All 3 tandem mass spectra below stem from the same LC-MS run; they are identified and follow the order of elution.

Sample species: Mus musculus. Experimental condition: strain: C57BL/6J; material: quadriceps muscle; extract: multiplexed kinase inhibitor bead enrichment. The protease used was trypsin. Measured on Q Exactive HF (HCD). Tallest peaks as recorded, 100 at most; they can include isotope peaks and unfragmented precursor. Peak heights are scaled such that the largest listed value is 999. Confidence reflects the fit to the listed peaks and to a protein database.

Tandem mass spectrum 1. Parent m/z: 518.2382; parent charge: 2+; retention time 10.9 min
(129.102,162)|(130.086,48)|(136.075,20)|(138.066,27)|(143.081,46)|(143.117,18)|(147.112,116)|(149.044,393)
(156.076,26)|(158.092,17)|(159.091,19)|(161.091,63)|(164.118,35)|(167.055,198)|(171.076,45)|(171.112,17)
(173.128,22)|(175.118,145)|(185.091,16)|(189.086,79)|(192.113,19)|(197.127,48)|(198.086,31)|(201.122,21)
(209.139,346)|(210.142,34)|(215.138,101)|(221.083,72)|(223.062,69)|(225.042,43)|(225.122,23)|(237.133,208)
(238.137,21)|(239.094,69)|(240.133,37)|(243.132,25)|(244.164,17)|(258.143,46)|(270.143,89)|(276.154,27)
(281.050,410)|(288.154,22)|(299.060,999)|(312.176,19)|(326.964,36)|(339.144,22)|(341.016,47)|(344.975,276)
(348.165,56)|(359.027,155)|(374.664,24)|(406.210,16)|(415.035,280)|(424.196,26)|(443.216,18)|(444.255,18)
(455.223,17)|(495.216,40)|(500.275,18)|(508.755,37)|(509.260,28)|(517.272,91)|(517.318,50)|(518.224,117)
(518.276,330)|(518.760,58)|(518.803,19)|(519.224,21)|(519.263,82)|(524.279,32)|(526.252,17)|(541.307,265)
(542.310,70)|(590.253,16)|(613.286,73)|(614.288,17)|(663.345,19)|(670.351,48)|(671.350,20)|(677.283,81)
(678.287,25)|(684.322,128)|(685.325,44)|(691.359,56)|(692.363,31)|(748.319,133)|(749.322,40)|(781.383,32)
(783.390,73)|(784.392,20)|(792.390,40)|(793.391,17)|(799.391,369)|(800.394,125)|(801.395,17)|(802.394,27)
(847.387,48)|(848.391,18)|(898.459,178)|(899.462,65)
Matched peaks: 175.118 = y1 | 748.319 = y6 | 684.322 = y6-CH4SO | 270.143 = b3-H2O | 677.283 = y5 | 189.086 = b2 | 783.390 = y7-CH4SO | 613.286 = y5-CH4SO | 161.091 = a2 | 847.387 = y7 | 171.076 = b2-H2O | 685.325 = y6-CH4SO iso1 | 749.322 = y6 iso1 | 424.196 = y7++ | 678.287 = y5 iso1 | 374.664 = y6++ | 339.144 = y5++ | 288.154 = b3 | 784.392 = y7-CH4SO iso1 | 312.176 = y2 | 443.216 = y3 | 848.391 = y7 iso1 | 526.252 = y4-CH4SO | 614.288 = y5-CH4SO iso1 | 158.092 = y1-NH3 | 590.253 = y4
Best match: STVASM[Oxidation]MHR
Estimated confidence: 85%
Other possibilities: none
Calculated monoisotopic mass: 1034.4637 Da
Precursor error: -1.8 ppm
Order taken from the database: S1-T2

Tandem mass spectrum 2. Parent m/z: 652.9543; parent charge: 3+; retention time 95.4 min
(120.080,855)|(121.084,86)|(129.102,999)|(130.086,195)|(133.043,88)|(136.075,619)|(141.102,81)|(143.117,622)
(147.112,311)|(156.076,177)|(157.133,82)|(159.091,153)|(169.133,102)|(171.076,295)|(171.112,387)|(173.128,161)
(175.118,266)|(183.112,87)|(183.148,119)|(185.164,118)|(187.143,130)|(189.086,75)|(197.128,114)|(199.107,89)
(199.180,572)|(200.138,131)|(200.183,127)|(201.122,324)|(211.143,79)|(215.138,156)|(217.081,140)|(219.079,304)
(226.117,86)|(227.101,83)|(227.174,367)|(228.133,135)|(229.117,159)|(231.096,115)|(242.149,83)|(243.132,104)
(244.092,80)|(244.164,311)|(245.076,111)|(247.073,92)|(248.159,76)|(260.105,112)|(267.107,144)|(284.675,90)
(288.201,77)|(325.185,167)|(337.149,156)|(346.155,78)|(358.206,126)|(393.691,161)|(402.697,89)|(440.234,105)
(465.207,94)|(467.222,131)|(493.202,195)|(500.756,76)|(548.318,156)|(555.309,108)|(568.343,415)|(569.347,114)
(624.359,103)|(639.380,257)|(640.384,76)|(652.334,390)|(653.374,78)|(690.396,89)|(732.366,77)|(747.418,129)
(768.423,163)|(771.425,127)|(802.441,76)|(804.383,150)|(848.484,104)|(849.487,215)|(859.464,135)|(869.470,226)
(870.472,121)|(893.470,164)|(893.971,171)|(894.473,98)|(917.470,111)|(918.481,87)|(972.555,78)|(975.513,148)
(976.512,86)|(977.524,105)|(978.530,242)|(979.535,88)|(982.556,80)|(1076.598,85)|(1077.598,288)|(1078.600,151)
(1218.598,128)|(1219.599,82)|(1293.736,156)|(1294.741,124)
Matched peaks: 120.080 = immonium F | 219.079 = a2 | 175.118 = y1 | 975.513 = y8 | 1218.598 = y10 | 771.425 = y6 | 440.234 = y3 | 977.524 = y8 iso2 | 624.359 = y5 | 247.073 = b2 | 121.084 = immonium F iso1 | 976.512 = y8 iso1 | 1219.599 = y10 iso1
Best match: DMSEFENEGFFALHQR
Estimated confidence: 90%
Other possibilities: none
Calculated monoisotopic mass: 1955.8472 Da
Precursor error: -3.1 ppm
Order taken from the database: D1-M2, S3-E6, N7-E8, G9-F10, A12-L13, H14-Q15
Probable co-eluting peptide: VAPEEHPTLLTEAPLNPK (3+, m/z 652.68): 147.112 = y1 | 171.112 = b2 | 244.164 = y2 | 358.206 = y3 | 568.343 = y5 | 639.380 = y6 | 768.423 = y7 | 869.470 = y8 | 982.556 = y9 | 1293.736 = y12

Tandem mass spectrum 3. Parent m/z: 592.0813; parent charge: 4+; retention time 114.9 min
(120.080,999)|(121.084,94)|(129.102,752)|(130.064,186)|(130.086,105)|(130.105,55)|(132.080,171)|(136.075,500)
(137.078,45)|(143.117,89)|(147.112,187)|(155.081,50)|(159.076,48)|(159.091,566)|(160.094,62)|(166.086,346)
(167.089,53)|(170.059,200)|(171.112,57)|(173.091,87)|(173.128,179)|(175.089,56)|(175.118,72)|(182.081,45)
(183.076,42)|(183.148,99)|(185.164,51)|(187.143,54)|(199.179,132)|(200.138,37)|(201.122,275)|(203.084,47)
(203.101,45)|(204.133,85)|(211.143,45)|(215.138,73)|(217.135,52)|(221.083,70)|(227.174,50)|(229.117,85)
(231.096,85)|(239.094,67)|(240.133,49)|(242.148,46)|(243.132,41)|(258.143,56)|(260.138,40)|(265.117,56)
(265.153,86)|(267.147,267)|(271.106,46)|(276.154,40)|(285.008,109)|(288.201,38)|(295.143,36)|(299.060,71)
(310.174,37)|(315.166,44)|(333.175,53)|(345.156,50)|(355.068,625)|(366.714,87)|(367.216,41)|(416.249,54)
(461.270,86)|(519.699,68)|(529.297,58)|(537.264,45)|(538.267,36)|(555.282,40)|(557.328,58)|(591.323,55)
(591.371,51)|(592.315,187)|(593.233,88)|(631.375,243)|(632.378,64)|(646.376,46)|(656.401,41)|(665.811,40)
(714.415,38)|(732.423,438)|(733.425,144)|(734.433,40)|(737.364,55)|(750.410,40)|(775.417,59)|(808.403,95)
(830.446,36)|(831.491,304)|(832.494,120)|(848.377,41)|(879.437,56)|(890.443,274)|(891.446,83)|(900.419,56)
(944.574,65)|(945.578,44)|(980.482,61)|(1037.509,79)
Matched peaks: 129.102 = y1-H2O | 159.091 = immonium W | 136.075 = immonium Y | 732.423 = y7 | 831.491 = y8 | 631.375 = y6 | 147.112 = y1 | 733.425 = y7 iso1 | 832.494 = y8 iso1 | 130.086 = y1-NH3 | 366.714 = y7++ | 461.270 = y4 | 204.133 = y2 | 944.574 = y9 | 632.378 = y6 iso1 | 160.094 = immonium W iso1 | 557.328 = y5-NH3 | 258.143 = internal VTG | 130.105 = y1-H2O iso1 | 416.249 = y8++ | 333.175 = y3 | 240.133 = internal VTG-H2O | 137.078 = immonium Y iso1 | 315.166 = y3-H2O | 945.578 = y9 iso1 | 367.216 = y7++ iso1 | 734.433 = y7 iso2 | 260.138 = a2 | 714.415 = y7-H2O
Best match: WTEYSVVKDLSLIVTGLKEGK
Estimated confidence: 90%
Other possibilities: none
Calculated monoisotopic mass: 2364.2941 Da
Precursor error: +0.9 ppm
Order taken from the database: W1-L12, G16-L17